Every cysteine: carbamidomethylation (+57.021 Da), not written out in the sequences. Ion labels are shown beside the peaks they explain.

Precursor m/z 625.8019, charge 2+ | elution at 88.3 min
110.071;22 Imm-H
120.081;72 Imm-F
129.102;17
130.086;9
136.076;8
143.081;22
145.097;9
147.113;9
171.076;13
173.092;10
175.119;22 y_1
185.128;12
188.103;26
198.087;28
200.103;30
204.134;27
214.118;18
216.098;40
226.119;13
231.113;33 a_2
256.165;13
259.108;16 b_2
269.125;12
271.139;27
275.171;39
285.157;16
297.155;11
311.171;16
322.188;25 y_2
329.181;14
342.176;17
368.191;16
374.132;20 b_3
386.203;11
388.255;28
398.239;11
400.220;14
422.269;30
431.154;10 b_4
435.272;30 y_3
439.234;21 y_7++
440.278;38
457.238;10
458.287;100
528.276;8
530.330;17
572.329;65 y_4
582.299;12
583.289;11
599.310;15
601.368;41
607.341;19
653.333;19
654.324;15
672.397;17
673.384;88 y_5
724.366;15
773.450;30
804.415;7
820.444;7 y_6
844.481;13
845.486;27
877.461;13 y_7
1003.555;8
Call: [Gln->pyro-Glu]-QFDGFTHLFR
Match probability: 99%
Other contenders: none
Chemical formula: C60H79N15O15 | Calculated monoisotopic mass: 1249.5880 Da | Protein's organism: Apis mellifera
Another precursor seems to contribute: NTLAQAAAQSAATAAAALAGK, 3+, precursor 624.34. Ions: 147.113 -> y_1 | 204.134 -> y_2 | 216.098 -> b_2 | 275.171 -> y_3 | 329.181 -> b_3 | 388.255 -> y_4 | 400.220 -> b_4 | 528.276 -> b_5 | 530.330 -> y_6 | 599.310 -> b_6 | 601.368 -> y_7 | 672.397 -> y_8 | 773.450 -> y_9 | 844.481 -> y_10

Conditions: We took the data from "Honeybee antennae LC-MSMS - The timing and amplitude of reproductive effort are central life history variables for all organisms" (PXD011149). Taxonomy: Apis mellifera. The digesting enzyme was trypsin. Instrument used: Q Exactive.